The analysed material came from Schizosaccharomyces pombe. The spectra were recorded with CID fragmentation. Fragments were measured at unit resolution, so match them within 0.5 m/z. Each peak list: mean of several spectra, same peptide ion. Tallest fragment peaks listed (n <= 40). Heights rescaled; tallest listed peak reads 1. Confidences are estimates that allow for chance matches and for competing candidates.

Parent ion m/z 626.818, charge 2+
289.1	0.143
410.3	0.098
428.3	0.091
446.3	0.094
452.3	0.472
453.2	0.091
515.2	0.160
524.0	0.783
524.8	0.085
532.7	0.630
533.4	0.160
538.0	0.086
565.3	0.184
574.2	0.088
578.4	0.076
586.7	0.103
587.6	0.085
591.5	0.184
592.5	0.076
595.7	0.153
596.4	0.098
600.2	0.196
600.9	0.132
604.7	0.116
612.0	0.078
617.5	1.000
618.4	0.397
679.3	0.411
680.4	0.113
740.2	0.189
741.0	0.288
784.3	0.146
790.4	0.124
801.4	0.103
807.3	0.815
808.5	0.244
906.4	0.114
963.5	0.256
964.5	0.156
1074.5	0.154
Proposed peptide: TSTGVQNLYNR [0.99]
Modified residues: none; Molecular formula: C52H85N17O19; Matched intensity: 53%; From protein: Methylenetetrahydrofolate reductase 1 (met9, Q10258)
Interpreted peaks:
y2 +NR	289.1
y3 +Y	452.3
y4 +L	565.3
y5 +N	679.3
y6 +Q	807.3
y7 +V	906.4
y8 +G	963.5
y9^2 +T	532.7
b5	446.3
b6 +Q	574.2
b8 +NL	801.4
y6-NH3	790.4
b8-NH3	784.3
p-H2O^2	617.5
y3 iso1	453.2
y5 iso1	680.4